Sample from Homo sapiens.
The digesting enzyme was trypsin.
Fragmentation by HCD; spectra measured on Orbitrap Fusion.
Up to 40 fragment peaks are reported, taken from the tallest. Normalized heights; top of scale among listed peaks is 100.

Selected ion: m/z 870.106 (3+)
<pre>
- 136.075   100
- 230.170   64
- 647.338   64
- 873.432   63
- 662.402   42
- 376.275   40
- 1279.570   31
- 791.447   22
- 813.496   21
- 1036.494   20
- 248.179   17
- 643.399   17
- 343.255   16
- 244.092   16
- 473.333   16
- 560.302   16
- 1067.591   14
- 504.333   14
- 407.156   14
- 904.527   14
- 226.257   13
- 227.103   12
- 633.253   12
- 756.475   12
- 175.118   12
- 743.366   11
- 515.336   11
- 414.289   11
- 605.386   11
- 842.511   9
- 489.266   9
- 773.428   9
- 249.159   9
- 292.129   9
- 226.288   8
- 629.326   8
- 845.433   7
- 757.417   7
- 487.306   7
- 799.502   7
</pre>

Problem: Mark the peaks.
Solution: 136.075 [Y immonium], 227.103 [PE internal], 230.170 [cleaved tag], 244.092 [QD internal], 292.129 [YQ internal], 376.275 [y1], 407.156 [YQD internal], 487.306 [y2-NH3], 489.266 [b2], 504.333 [y2], 560.302 [b3], 605.386 [y3], 629.326 [b4-H2O], 633.253 [PEYQD internal], 647.338 [b4], 662.402 [y4], 773.428 [y5-H2O], 791.447 [y5], 845.433 [a6], 873.432 [b6], 904.527 [y6], 1036.494 [b7], 1067.591 [y7], 1279.570 [b9]

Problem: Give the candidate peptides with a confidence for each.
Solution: (+229.16)-MQASPEYQDYVYLEGTQK(+229.16)
Probability: 99%

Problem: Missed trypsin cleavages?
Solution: Zero.

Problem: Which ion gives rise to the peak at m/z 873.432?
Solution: Peak m/z 873.432 -> b6: the first 6 residues (MQASPE), charge 1+.

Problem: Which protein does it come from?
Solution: Rho GTPase-activating protein 35 (ARHGAP35, Q9NRY4), residues 299 to 316.